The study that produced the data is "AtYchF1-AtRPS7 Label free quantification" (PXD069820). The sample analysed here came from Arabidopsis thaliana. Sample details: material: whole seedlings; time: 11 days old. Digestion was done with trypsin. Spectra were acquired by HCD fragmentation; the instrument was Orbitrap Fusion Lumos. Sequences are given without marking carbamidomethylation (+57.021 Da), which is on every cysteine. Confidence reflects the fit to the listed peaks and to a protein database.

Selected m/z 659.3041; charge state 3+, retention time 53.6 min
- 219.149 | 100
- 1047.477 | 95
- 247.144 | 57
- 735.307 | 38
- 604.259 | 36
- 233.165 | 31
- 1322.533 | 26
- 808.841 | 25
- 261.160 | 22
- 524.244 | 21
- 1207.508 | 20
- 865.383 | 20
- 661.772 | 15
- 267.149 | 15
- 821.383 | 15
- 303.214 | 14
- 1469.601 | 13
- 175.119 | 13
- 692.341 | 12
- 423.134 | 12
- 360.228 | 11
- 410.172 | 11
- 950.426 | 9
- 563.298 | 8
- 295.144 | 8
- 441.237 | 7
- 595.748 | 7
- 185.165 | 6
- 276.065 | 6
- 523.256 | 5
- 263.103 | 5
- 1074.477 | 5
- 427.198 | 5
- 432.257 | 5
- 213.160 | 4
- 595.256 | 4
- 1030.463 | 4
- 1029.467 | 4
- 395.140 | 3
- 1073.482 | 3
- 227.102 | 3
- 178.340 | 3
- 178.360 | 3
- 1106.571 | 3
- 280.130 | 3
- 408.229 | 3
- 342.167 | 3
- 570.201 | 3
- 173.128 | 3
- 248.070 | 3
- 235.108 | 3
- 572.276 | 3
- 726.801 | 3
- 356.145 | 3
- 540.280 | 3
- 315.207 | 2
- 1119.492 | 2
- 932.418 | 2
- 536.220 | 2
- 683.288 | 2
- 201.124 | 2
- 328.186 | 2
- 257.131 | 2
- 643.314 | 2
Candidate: FVLFFDCPEEEMEKR - almost certain
Formula: C89H130N20O27S2
Matched intensity: 91%
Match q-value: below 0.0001
Observed mass: 1974.890 Da
Assigned peaks:
175.119 y(1)
185.165 int VL-CO
213.160 int VL
219.149 a(2)
227.102 int PE
233.165 int LF-CO
235.108 int FD-CO
247.144 b(2)
248.070 int DC-CO
261.160 int LF
263.103 int FD
267.149 int FF-CO
276.065 int DC
295.144 int FF
303.214 y(2)
356.145 int PEE
360.228 b(3)
408.229 int LFF
410.172 int FFD
423.134 int FDC
432.257 y(3)
523.256 int LFFD
524.244 y(8)++
563.298 y(4)
570.201 int FFDC
595.256 y(9)-H2O++
595.748 y(9)-NH3++
604.259 y(9)++
661.772 y(10)++
692.341 y(5)
735.307 y(11)++
808.841 y(12)++
821.383 y(6)
865.383 y(13)++
932.418 y(7)-H2O
950.426 y(7)
1029.467 y(8)-H2O
1030.463 y(8)-H2O isotope
1047.477 y(8)
1207.508 y(9)
1322.533 y(10)
1469.601 y(11)